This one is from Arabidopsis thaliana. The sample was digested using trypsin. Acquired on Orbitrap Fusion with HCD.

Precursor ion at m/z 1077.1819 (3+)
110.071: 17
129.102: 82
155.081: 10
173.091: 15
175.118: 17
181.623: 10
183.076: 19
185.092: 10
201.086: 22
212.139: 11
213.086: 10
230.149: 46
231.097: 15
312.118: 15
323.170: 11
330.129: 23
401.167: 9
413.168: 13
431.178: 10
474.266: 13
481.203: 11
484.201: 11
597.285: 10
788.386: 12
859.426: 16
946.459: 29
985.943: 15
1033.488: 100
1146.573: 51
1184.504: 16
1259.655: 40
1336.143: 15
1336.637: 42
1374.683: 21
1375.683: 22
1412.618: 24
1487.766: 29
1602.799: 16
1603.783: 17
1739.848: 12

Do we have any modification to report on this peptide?
No, none to report.

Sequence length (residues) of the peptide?
30 residues in total.

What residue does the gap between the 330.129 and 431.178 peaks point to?
Subtraction gives 101.049, which matches the residue mass of threonine (T) (101.048).

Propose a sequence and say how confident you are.
* EAETKPSSETLSTEHDLDLISSANAEEVAR [0.99]

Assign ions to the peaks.
110.071 [imm H], 173.091 [a2], 175.118 [y1], 183.076 [b2-18], 185.092 [internal PS], 201.086 [b2], 212.139 [internal TK-18], 213.086 [internal ET-18], 230.149 [internal TK], 231.097 [internal ET], 312.118 [b3-18], 330.129 [b3], 401.167 [internal PSSE], 413.168 [b4-18], 431.178 [b4], 474.266 [y4], 481.203 [internal HDLD], 788.386 [y7], 859.426 [y8], 946.459 [y9], 985.943 [b18(2+)], 1033.488 [y10], 1146.573 [y11], 1259.655 [y12], 1336.143 [y25(2+)], 1336.637 [y25(2+) M+1], 1374.683 [y13], 1375.683 [y13 M+1], 1487.766 [y14], 1602.799 [y15], 1739.848 [y16]

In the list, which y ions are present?
y1, y4, y7, y8, y9, y10, y11, y12, y13, y14, y15, y16 and y25.